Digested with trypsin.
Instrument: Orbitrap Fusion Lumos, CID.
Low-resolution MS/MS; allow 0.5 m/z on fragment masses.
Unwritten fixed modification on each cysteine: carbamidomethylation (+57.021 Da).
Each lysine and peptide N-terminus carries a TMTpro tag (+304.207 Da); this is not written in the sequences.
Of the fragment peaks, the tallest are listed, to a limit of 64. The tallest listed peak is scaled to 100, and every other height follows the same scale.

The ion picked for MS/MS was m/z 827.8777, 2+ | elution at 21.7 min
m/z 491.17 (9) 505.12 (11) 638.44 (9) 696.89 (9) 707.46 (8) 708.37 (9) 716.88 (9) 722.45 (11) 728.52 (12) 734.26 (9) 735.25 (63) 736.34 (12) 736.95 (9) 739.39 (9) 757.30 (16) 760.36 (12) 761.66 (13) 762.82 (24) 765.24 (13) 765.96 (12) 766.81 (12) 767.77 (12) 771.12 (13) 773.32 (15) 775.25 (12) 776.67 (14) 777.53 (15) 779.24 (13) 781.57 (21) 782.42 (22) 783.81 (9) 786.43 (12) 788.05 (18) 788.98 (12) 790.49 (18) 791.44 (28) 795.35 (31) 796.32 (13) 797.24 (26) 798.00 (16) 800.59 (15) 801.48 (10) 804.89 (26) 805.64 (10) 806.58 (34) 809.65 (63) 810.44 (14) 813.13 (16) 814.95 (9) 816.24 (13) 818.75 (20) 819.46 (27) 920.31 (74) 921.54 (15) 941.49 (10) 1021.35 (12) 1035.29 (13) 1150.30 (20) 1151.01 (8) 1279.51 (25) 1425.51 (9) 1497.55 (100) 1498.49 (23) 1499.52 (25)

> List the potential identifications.
GEEDTGQEEGGSR
Probability correct: 0.99

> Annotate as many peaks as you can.
* 505.12 = y5
* 920.31 = y9
* 1035.29 = y10 +D
* 491.17 = b2 +GE
* 735.25 = b4 +ED
* 1021.35 = b7 +TGQ
* 1150.30 = b8 +E
* 1279.51 = b9 +E
* 818.75 = prec-18^2+
* 736.34 = b4 isotope

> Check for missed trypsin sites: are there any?
None.